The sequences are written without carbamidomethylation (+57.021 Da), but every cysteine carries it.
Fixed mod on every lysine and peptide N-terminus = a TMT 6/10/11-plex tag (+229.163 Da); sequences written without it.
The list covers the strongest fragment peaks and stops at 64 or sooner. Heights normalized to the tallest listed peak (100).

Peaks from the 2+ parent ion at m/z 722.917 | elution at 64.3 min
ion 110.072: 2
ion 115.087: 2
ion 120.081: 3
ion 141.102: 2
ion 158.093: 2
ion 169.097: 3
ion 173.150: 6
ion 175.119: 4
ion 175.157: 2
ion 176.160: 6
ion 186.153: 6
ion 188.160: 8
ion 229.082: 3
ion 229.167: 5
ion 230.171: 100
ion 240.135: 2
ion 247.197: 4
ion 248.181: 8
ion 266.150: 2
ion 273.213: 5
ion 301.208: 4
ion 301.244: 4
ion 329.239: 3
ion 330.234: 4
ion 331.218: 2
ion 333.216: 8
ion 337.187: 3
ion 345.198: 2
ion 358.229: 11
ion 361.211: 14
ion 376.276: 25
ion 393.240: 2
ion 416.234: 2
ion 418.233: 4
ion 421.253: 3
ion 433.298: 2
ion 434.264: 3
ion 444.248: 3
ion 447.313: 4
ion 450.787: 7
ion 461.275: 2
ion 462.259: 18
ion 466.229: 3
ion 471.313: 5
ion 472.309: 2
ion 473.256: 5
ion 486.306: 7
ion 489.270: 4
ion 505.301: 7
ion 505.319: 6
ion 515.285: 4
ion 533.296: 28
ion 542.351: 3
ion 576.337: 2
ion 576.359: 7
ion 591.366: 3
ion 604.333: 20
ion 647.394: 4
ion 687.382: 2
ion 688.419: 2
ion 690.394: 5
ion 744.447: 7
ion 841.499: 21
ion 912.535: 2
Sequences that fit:
1. MTAAPPAAEK: confident, 99%
Explained intensity: 64%; Backbone bonds with an ion: 9 of 9; Observed mass: 1443.819 Da; Residues whose order the peaks leave open: none
Ions assigned: tag ion (230.171) | int AAP (240.135) | int APP (266.150) | a1 (333.216) | int AAPP (337.187) | b1 (361.211) | y1 (376.276) | y6^2 (421.253) | a2 (434.264) | b2-H2O (444.248) | b2 (462.259) | int PPAAE (466.229) | a3 (505.301) | y2 (505.319) | b3-H2O (515.285) | b3 (533.296) | a4 (576.337) | y3 (576.359) | b4 (604.333) | y4 (647.394) | y5 (744.447) | y6 (841.499) | y7 (912.535)

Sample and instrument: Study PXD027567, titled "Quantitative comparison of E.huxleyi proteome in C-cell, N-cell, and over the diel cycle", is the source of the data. Taxon: Emiliania huxleyi. Peptides were produced with trypsin as the protease. The spectra come from Q Exactive HF, and fragmentation was by HCD.